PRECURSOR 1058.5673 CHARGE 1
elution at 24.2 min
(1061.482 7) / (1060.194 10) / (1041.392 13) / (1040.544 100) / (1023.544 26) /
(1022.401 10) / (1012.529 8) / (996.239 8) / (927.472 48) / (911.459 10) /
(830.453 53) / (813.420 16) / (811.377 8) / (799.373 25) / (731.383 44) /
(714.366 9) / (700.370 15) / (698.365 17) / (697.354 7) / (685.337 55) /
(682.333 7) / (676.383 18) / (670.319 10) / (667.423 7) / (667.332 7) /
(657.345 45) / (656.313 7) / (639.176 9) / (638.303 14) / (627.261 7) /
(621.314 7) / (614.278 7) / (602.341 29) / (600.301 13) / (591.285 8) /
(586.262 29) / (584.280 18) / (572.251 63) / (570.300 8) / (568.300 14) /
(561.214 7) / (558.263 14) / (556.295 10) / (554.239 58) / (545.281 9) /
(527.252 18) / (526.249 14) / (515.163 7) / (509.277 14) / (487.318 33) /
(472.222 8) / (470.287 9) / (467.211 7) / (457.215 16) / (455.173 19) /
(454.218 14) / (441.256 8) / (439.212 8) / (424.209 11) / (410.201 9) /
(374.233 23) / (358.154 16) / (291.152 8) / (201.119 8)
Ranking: {"EVVEDINKL": "80%", "something else": "20%"}
Measured neutral mass: 1057.560 Da
Peak assignments: y3 (374.233), y4 (487.318), y5 (602.341), y6 (731.383), y7 (830.453), b4 (457.215), b5 (572.251), b6 (685.337), b7 (799.373), b8 (927.472), y4-NH3 (470.287), y6-NH3 (714.366), y7-NH3 (813.420), b4-H2O (439.212), b5-H2O (554.239), b6-H2O (667.332), a2 (201.119), a6 (657.345), p-H2O (1040.544), int. EDI (358.154)

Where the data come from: Sample organism: Homo sapiens. Sample conditions: material: pleural effusion cells; clinical group: epithelioid malignant pleural mesothelioma; extract: HLA class I peptides (W6/32 immunoprecipitation). The analysis was done without digesting the sample with a protease. The mass spectrometer was Bruker Daltonics timsTOF series.